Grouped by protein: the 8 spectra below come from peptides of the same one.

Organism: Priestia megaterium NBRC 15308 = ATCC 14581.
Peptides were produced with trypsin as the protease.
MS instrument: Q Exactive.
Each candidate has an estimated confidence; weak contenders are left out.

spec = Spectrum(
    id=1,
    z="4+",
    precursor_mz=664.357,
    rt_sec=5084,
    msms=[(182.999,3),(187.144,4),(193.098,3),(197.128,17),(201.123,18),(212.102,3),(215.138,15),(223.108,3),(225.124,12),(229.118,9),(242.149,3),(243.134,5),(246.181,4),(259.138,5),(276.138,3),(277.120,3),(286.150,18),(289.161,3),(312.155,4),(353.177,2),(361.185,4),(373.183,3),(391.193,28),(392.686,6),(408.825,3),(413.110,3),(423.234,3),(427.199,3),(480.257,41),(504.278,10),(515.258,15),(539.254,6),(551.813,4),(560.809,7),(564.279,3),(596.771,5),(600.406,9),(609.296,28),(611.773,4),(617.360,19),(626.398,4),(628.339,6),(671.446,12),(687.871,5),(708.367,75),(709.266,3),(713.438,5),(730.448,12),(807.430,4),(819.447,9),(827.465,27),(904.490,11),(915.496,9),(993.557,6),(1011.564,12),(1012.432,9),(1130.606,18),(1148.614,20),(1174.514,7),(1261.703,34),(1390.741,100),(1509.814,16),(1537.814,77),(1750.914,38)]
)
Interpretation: ARLTLASNPSHLEFVNPVVEGFTR
Probability: 99%
Lower-ranked matches: none close
Assignments:
187.144 → LT-CO internal
197.128 → PV internal
201.123 → VE-CO internal
212.102 → NP internal
215.138 → LT internal
225.124 → LE-H2O internal
229.118 → VE internal
243.134 → LE internal
259.138 → y2-NH3
277.120 → EF internal
361.185 → FVN internal
423.234 → y3
480.257 → y4
564.279 → PSHLE internal
609.296 → y5
626.398 → b6
708.367 → y6
713.438 → b7
807.430 → y7
827.465 → b8
904.490 → y8
915.496 → b17-H2O(2+)
993.557 → b10-H2O
1011.564 → b10
1130.606 → b11-H2O
1148.614 → b11
1261.703 → b12
1390.741 → b13
1509.814 → a14
1537.814 → b14
1750.914 → b16

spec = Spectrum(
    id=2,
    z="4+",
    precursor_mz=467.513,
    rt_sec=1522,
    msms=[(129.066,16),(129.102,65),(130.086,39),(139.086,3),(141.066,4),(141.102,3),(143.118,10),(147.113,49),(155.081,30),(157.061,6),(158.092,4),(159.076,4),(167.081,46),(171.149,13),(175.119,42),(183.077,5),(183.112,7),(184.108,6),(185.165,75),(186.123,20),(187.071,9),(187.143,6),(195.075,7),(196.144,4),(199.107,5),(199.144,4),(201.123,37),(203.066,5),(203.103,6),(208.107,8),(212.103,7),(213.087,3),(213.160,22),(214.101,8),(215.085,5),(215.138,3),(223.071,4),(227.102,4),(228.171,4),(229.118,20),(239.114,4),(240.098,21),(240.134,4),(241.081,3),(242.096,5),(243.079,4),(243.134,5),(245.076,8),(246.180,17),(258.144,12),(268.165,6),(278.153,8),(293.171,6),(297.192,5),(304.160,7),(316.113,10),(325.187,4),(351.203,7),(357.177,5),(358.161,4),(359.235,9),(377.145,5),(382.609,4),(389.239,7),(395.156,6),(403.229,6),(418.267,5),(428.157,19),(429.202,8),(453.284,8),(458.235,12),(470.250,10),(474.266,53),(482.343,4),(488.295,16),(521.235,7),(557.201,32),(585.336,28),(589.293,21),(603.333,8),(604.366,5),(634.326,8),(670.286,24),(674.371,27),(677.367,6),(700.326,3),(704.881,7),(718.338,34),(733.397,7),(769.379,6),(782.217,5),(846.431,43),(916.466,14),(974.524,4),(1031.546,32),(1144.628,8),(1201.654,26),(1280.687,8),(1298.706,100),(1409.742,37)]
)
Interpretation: LVVEQPGLGKKEDAVER
Probability: 99%
Lower-ranked matches: none close
Assignments:
158.092 → y1-NH3
175.119 → y1
185.165 → a2
213.160 → b2
268.165 → PGL internal
304.160 → y2
316.113 → EDA internal
325.187 → PGLG internal
357.177 → VEQ internal
403.229 → y3
453.284 → PGLGK internal
474.266 → y4
589.293 → y5
700.326 → y6-H2O
704.881 → y13-H2O(2+)
718.338 → y6
846.431 → y7
974.524 → y8
1031.546 → y9
1144.628 → y10
1201.654 → y11
1280.687 → y12-H2O
1298.706 → y12
1409.742 → y13-NH3

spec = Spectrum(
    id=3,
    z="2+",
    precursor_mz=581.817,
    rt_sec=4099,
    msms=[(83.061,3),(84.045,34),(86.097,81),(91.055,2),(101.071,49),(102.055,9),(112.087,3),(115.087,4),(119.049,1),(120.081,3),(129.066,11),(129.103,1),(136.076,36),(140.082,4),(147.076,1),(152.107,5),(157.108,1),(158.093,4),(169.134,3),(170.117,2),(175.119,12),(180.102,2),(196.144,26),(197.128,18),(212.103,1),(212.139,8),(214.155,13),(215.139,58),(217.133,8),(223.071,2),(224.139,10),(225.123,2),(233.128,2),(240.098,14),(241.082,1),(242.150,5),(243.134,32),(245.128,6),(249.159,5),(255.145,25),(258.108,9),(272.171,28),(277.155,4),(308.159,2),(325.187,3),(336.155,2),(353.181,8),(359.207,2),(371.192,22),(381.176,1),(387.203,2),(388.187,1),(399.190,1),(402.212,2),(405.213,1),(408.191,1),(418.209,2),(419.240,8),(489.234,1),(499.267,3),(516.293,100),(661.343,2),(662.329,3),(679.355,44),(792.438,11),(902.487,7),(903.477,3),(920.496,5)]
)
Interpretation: LEQIYPFPR
Probability: 99%
Lower-ranked matches: none close
Assignments:
84.045 → imm E-H2O
86.097 → imm L/I
101.071 → imm Q
102.055 → imm E
112.087 → imm R-NH3
120.081 → imm F
136.076 → imm Y
157.108 → y1-H2O
158.093 → y1-NH3
175.119 → y1
214.155 → QI-CO internal
215.139 → a2
217.133 → PF-CO internal
225.123 → b2-H2O
240.098 → EQ-H2O internal
242.150 → QI internal
243.134 → b2
245.128 → PF internal
249.159 → IY-CO internal
255.145 → y2-NH3
258.108 → EQ internal
272.171 → y2
277.155 → IY internal
353.181 → b3-H2O
371.192 → b3
402.212 → y3-NH3
405.213 → QIY internal
408.191 → YPF internal
419.240 → y3
499.267 → y4-NH3
516.293 → y4
662.329 → y5-NH3
679.355 → y5
792.438 → y6
903.477 → y7-NH3
920.496 → y7

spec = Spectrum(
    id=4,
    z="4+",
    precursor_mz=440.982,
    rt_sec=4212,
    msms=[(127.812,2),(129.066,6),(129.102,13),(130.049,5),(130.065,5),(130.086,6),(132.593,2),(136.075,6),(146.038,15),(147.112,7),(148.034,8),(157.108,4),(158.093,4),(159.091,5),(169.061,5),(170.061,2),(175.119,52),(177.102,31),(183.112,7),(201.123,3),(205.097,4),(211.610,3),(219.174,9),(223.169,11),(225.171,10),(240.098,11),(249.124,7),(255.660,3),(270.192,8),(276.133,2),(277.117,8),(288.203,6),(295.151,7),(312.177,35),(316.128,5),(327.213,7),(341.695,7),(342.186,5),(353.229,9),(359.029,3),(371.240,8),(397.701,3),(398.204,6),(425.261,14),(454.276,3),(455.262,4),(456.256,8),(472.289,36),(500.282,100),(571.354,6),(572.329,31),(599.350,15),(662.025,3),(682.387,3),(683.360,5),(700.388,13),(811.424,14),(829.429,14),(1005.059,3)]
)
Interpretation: RLTEVEGFEQFLHR
Probability: 99%
Lower-ranked matches: none close
Assignments:
157.108 → y1-H2O
158.093 → y1-NH3
175.119 → y1
177.102 → GF-CO internal
205.097 → GF internal
249.124 → FE-CO internal
270.192 → b2
276.133 → QF internal
277.117 → FE internal
295.151 → y2-NH3
312.177 → y2
342.186 → y5-NH3(2+)
353.229 → b3-H2O
371.240 → b3
425.261 → y3
472.289 → a4
500.282 → b4
571.354 → a5
572.329 → y4
599.350 → b5
683.360 → y5-NH3
700.388 → y5
811.424 → y6-H2O
829.429 → y6

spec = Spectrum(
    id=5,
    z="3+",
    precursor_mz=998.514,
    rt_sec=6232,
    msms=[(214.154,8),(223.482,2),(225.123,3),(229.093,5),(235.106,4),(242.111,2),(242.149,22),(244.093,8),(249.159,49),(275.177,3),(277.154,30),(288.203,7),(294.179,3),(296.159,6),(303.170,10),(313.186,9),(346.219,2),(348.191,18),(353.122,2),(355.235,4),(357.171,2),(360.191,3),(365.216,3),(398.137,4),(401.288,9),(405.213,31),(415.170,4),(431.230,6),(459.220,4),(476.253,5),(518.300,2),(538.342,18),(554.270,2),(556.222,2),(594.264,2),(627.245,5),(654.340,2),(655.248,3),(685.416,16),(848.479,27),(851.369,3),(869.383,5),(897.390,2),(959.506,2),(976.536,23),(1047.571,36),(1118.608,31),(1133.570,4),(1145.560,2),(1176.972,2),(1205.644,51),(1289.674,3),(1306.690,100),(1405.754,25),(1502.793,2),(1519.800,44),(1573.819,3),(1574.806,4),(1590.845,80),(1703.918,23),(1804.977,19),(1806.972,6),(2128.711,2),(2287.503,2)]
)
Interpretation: YLQLAGENNWTIANVTSAAQYFHLLR
Probability: 99%
Lower-ranked matches: none close
Assignments:
214.154 → LQ-CO internal
229.093 → NN internal
242.149 → LQ internal
244.093 → EN internal
249.159 → a2
277.154 → b2
288.203 → y2
313.186 → QLA internal
355.235 → LQL internal
401.288 → y3
405.213 → b3
415.170 → NNW internal
518.300 → b4
538.342 → y4
685.416 → y5
848.479 → y6
959.506 → y7-NH3
976.536 → y7
1047.571 → y8
1118.608 → y9
1205.644 → y10
1289.674 → y11-NH3
1306.690 → y11
1405.754 → y12
1502.793 → y13-NH3
1519.800 → y13
1573.819 → y14-NH3
1590.845 → y14
1703.918 → y15
1804.977 → y16

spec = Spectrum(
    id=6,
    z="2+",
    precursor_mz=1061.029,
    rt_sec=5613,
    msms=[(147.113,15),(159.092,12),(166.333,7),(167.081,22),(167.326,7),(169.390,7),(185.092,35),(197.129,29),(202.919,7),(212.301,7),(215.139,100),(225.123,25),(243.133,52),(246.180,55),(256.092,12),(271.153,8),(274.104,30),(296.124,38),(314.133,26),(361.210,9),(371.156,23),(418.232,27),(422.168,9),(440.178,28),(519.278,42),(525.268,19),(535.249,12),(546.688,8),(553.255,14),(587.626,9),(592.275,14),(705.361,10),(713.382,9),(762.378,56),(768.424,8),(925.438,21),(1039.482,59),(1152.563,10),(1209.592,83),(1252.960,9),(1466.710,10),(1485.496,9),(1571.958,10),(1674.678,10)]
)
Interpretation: ELVPSEGSIGINYGWTGDVK
Probability: 99%
Lower-ranked matches: none close
Assignments:
147.113 → y1
159.092 → imm W
167.081 → PS-H2O internal
185.092 → PS internal
197.129 → VP internal
215.139 → a2
225.123 → b2-H2O
243.133 → b2
246.180 → y2
256.092 → SEG-H2O internal
274.104 → SEG internal
296.124 → PSE-H2O internal
314.133 → PSE internal
361.210 → y3
371.156 → PSEG internal
418.232 → y4
519.278 → y5
705.361 → y6
762.378 → y7
925.438 → y8
1039.482 → y9
1152.563 → y10
1209.592 → y11
1466.710 → y14

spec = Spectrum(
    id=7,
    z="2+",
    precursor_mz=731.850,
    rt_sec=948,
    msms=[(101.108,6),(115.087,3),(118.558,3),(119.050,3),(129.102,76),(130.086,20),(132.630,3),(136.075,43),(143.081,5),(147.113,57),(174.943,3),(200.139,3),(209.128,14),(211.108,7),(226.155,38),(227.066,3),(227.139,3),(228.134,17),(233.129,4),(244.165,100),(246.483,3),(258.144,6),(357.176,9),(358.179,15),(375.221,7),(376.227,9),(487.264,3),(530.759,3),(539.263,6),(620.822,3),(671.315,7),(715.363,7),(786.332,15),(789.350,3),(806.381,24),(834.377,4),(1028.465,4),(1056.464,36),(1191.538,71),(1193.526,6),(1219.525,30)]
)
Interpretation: AAQDERDVNGYPK
Probability: 95%
Lower-ranked matches: none close
Assignments:
101.108 → imm K
115.087 → a2
129.102 → y1-H2O
130.086 → y1-NH3
136.075 → imm Y
143.081 → b2
147.113 → y1
226.155 → y2-H2O
227.139 → y2-NH3
244.165 → y2
530.759 → y9-NH3(2+)
539.263 → y9(2+)
671.315 → b6
786.332 → b7
1028.465 → a10
1056.464 → b10
1191.538 → a11
1219.525 → b11

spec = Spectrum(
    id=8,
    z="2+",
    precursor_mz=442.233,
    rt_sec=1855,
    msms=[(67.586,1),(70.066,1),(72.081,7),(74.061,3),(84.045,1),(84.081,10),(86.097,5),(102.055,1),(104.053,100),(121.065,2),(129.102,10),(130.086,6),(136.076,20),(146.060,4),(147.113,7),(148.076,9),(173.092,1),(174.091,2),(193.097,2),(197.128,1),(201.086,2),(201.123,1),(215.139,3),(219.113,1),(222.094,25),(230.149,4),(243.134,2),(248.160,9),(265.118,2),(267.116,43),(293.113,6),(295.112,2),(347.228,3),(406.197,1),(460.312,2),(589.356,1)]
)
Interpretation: MYEIVTK
Probability: 99%
Lower-ranked matches: none close
Assignments:
72.081 → imm V
74.061 → imm T
84.045 → imm E-H2O
84.081 → imm K-NH3
86.097 → imm L/I
102.055 → imm E
104.053 → imm M
129.102 → y1-H2O
130.086 → y1-NH3
136.076 → imm Y
147.113 → y1
201.123 → VT internal
215.139 → EI-CO internal
230.149 → y2-H2O
243.134 → EI internal
248.160 → y2
265.118 → YE-CO internal
267.116 → a2
293.113 → YE internal
295.112 → b2
347.228 → y3
406.197 → YEI internal
460.312 → y4
589.356 → y5

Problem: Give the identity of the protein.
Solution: 2-oxoglutarate dehydrogenase E1 component (sucA, A0A0B6AC52).

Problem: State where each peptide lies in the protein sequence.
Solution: RLTEVEGFEQFLHR (195-208), ELVPSEGSIGINYGWTGDVK (278-297), ARLTLASNPSHLEFVNPVVEGFTR (314-337), AAQDERDVNGYPK (338-350), MYEIVTK (479-485), YLQLAGENNWTIANVTSAAQYFHLLR (742-767), LVVEQPGLGKKEDAVER (809-825), LEQIYPFPR (856-864).

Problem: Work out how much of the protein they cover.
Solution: The peptides cover 130 of the 953 residues, i.e. 14%.